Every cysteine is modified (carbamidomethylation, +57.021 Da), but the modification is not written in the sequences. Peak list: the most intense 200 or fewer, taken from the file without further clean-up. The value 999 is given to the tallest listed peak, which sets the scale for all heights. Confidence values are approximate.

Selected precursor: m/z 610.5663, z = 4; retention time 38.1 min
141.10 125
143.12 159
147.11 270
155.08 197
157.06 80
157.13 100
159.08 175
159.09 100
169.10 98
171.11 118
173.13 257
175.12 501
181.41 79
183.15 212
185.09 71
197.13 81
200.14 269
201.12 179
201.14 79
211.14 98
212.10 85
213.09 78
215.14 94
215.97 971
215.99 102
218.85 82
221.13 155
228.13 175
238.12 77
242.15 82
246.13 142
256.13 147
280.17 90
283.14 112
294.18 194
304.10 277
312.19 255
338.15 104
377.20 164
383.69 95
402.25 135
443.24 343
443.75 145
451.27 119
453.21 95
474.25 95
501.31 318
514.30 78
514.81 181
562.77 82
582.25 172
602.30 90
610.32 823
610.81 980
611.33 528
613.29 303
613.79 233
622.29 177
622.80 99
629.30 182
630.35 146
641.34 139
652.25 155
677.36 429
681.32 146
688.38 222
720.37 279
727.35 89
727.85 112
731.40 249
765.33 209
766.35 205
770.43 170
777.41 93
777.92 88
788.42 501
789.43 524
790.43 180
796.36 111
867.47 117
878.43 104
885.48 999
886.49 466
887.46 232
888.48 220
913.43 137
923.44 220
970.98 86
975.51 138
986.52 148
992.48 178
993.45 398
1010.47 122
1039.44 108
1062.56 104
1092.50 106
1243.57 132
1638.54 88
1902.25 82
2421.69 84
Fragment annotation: 175.12: y1; 402.25: y3; 501.31: y4; 630.35: y5; 731.40: y6; 788.42: y7; 885.48: y8; 986.52: y9; 443.24: b4; 629.30: b6; 766.35: b7; 383.69: b7^2+; 256.13: b7^3+; 913.43: b8; 1243.57: b11; 622.29: b11^2+; 727.35: b13^2+; 770.43: y7-H2O; 867.47: y8-H2O; 562.77: b10-H2O^2+; 613.29: b11-H2O^2+; 294.18: int. TPL-H2O; 312.19: int. TPL; 613.79: b11-H2O^2+ isotope; 622.80: b11^2+ isotope; 727.85: b13^2+ isotope; 886.49: y8 isotope
Hits:
1) RGTQADHFTQTPLTPGTEVQVR | near certain
PTMs: none
Chemical formula: C104H167N33O35
Calculated monoisotopic mass: 2438.2302 Da
Cleavages seen: 13 of 21
Measured neutral mass: 2438.236 Da
Order not fixed by the main ion series: R1-Q4, A5-D6, T9-T11, P12-L13, Q20-V21

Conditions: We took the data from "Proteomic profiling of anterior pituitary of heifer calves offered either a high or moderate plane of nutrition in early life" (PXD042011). Sample from Bos taurus. Experimental condition: material: anterior pituitary; time: 21 weeks of age. The sample was digested using trypsin. Instrument: Q Exactive HF; fragmentation: HCD.